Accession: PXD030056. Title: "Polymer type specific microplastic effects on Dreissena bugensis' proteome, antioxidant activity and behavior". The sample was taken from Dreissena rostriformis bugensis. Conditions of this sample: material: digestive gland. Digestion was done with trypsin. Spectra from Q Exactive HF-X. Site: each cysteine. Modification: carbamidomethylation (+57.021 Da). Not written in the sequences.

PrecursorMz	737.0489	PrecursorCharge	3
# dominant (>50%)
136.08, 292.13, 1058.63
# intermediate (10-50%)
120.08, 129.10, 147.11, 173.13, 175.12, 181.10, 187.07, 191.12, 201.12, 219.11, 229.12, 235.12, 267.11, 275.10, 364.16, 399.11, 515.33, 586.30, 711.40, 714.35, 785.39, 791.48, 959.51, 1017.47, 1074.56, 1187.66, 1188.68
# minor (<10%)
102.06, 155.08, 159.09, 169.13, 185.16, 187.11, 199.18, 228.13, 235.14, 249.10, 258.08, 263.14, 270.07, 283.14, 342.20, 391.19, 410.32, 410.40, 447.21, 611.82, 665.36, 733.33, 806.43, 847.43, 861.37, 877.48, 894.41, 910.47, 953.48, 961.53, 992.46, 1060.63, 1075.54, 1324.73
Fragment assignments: [(102.06, "immonium E"), (120.08, "immonium F"), (136.08, "immonium Y"), (155.08, "int(PG)"), (175.12, "y1+"), (228.13, "int(QV)"), (235.12, "int(PH)"), (235.14, "int(VY-CO)"), (249.10, "int(HE-H2O)"), (263.14, "int(VY)"), (267.11, "int(HE)"), (275.10, "b2-NH3+"), (292.13, "b2+"), (364.16, "int(PHE)"), (391.19, "b3+"), (515.33, "y4+"), (711.40, "y12++"), (791.48, "y6+"), (959.51, "y16++"), (1058.63, "y9+"), (1187.66, "y10+"), (1324.73, "y11+")]
Peptide call: YQVYFSPHEPGIYILNIR [0.99]
Calculated monoisotopic mass: 2208.1368 Da | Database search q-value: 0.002 | Protein match: Filamin-A (DPMN_032751, A0A9D4RKE0) | Location: 309-326 | Stretches of unproven order: Y1-Q2, Y4-S6, P10-I12, Y13-I14, L15-I17